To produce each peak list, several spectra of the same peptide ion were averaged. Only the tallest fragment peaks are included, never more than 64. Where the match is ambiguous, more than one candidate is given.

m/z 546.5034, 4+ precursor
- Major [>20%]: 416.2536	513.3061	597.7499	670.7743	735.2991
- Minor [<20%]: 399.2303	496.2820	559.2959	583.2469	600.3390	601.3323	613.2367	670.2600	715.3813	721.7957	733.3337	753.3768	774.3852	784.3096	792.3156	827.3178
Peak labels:
| m/z | ion |
|---|---|
| 513.31 | y4 |
| 416.25 | y3 |
| 670.77 | b10++ |
| 735.30 | b11++ |
| 399.23 | y3-NH3 |
| 600.34 | y5 |
| 496.28 | y4-NH3 |
| 792.32 | b12++ |
| 827.32 | b13-NH3++ |
| 733.33 | b6 |
Call: FPHFGFYHC(cam)FENSPQLR
Estimated confidence: 0.90
Modifications: carbamidomethylation on C9
Elemental formula: C103H135N27O25S
Stretches of unproven order: F1-F6, Y7-F10, Q15-R17

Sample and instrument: The sample was sourced from Zea mays. Frag. method: CID.